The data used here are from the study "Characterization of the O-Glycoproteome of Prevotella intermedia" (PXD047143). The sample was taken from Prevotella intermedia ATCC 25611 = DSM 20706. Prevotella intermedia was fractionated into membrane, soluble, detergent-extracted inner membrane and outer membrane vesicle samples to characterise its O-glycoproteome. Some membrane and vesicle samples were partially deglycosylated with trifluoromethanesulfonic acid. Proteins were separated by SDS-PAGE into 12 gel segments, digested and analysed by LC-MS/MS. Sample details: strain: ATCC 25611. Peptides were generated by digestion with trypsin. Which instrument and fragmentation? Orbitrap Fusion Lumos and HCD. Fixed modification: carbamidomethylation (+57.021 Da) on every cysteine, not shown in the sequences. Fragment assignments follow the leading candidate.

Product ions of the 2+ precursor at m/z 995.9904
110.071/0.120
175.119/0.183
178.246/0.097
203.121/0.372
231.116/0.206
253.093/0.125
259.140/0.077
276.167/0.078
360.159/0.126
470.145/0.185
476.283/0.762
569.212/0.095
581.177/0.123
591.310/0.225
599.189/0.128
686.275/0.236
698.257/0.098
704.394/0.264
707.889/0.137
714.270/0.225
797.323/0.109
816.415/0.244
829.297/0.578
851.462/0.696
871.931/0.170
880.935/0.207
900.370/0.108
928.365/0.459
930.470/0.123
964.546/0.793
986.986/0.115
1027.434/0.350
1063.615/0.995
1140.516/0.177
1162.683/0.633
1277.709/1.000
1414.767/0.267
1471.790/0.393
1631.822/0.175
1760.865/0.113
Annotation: 175.119 (y1), 276.167 (y2), 476.283 (y4), 591.310 (y5), 704.394 (y6), 851.462 (y7), 964.546 (y8), 1063.615 (y9), 1162.683 (y10), 1277.709 (y11), 1414.767 (y12), 707.889 (y12^2), 1471.790 (y13), 1631.822 (y14), 816.415 (y14^2), 1760.865 (y15), 880.935 (y15^2), 930.470 (y16^2), 231.116 (b2), 360.159 (b3), 714.270 (b6), 829.297 (b7), 928.365 (b8), 1027.434 (b9), 1140.516 (b10), 259.140 (y2-NH3), 871.931 (y15-H2O^2), 203.121 (a2), 686.275 (a6), 900.370 (a8), 986.986 (precursor-H2O^2), 253.093 (int. HD), 470.145 (int. CGHD), 110.071 (Imm-H)
Potential peptides:
1. MVECGHDVVIFLDSITR [99%]
Elemental formula: C86H139N23O27S2; Mass error: +0.5 ppm; Share of listed intensity explained: 94%; Bonds covered: 15 of 16; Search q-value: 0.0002; Protein match: Transcription termination factor Rho (rho, A0A2D3LNI0); Measured neutral mass: 1989.966 Da; Stretches of unproven order: S14-I15